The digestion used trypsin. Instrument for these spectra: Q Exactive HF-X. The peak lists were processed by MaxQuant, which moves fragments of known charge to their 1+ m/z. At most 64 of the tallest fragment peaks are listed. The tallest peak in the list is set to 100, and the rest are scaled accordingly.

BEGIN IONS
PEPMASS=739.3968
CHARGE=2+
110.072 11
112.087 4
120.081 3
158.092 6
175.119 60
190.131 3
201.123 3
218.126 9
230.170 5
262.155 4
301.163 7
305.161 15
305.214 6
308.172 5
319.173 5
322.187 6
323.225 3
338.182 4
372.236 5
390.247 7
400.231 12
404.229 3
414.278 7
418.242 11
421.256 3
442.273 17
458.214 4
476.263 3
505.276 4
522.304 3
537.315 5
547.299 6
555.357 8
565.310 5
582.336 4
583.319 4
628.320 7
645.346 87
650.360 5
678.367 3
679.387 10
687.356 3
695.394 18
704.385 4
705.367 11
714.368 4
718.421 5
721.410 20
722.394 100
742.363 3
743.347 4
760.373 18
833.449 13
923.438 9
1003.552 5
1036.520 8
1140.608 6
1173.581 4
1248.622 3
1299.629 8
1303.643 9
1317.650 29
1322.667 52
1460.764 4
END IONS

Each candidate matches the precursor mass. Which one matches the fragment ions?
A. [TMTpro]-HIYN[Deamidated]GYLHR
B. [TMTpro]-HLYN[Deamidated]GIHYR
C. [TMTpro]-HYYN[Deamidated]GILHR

Chosen: B ([TMTpro]-HLYN[Deamidated]GIHYR). Matching the b and y ions to the spectrum gives 10 for A, 12 for B and 4 for C.

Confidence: firm
Fragment ions:
mz,ion
110.072,imm(H)
112.087,imm(R-NH3)
158.092,y1-NH3
175.119,y1
305.214,tag ion
308.172,GIH internal
338.182,y2
414.278,a1
442.273,b1
458.214,y3-NH3
555.357,b2
628.320,y5-NH3
645.346,y5
718.421,b3
743.347,y6-NH3
760.373,y6
833.449,b4
923.438,y7
1003.552,b6
1036.520,y8
1140.608,b7